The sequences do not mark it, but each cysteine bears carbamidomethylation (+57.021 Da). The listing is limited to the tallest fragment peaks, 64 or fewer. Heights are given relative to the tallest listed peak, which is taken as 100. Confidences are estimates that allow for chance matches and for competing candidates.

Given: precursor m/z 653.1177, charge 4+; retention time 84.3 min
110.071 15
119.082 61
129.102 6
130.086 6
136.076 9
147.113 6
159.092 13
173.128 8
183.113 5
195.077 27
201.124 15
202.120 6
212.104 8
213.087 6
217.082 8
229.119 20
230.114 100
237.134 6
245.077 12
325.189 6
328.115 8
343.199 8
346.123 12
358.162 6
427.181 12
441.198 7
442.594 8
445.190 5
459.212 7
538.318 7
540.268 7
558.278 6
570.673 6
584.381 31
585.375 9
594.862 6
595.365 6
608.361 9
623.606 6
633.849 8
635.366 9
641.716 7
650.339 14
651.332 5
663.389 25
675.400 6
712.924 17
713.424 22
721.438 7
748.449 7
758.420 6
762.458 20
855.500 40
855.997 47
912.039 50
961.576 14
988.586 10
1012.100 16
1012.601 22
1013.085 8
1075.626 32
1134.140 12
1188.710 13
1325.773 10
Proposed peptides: {"TQLDETVLWVVHISGPIHPQVLK": "confident, 99%"}
Elemental formula: C121H193N31O33
Calculated mass: 2608.4377 Da
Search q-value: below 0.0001
Species: Mus musculus
Order not shown by the fragments: T1-Q2, D4-E5, S14-I17, P19-L22
Fragment annotation: 110.071 (immonium H), 129.102 (y_1-H2O), 130.086 (y_1-NH3), 147.113 (y_1), 159.092 (immonium W), 173.128 (internal TV-CO), 183.113 (internal TV-H2O), 201.124 (internal TV), 202.120 (a_2), 212.104 (b_2-H2O), 213.087 (b_2-NH3), 217.082 (internal DE-CO), 229.119 (internal LD), 230.114 (b_2), 237.134 (internal VH), 245.077 (internal DE), 325.189 (b_3-H2O), 328.115 (internal DET-H2O), 343.199 (b_3), 346.123 (internal DET), 358.162 (internal LDE), 441.198 (b_4-NH3), 442.594 (y_12(3+)), 459.212 (internal LDET), 538.318 (y_10(2+)), 570.673 (y_15(3+)), 584.381 (y_5), 594.862 (y_11(2+)), 595.365 (y_11(2+) M+1), 608.361 (y_16(3+)), 663.389 (y_12(2+)), 712.924 (y_13(2+)), 713.424 (y_13(2+) M+1), 721.438 (y_6), 762.458 (y_14(2+)), 855.500 (y_15(2+)), 855.997 (y_15(2+) M+1), 912.039 (y_16(2+)), 961.576 (y_17(2+)), 1012.100 (y_18(2+)), 1012.601 (y_18(2+) M+1), 1075.626 (y_10), 1134.140 (y_20(2+)), 1188.710 (y_11), 1325.773 (y_12)

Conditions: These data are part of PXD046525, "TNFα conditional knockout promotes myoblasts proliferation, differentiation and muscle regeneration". The specimen is from Mus musculus. The sample: material: primary myoblasts; genotype: floxed control (Tnf flox); time: 2 days differentiation; extract: nuclear protein fraction. Proteins were subjected to digestion with trypsin. Fragment spectra were generated by HCD and measured on Orbitrap Exploris 480.